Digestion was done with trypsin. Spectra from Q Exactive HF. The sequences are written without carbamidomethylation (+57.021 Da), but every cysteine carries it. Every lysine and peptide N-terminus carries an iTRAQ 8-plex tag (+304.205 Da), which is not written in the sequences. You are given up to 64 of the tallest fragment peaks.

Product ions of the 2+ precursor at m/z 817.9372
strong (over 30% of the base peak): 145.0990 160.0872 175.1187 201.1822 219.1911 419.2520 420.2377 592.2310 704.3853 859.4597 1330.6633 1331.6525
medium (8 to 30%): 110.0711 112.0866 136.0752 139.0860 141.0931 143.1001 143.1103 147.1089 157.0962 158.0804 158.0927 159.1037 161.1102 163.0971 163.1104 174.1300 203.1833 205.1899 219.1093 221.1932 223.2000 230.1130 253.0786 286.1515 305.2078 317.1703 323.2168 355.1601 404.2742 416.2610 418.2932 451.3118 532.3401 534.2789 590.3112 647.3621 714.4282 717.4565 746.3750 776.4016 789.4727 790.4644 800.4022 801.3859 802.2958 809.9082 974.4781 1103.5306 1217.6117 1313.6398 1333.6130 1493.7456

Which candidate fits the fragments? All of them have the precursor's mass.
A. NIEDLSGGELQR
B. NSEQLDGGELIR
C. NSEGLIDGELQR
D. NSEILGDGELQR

NIEDLSGGELQR (A).

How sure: very strong, 99%
Assignments: {"175.12": "y1", "416.26": "y3", "746.38": "y7", "859.46": "y8", "974.48": "y9", "1103.53": "y10", "419.25": "b1", "532.34": "b2", "776.40": "b4", "158.09": "y1-NH3", "286.15": "y2-NH3", "112.09": "Imm-R-NH3"}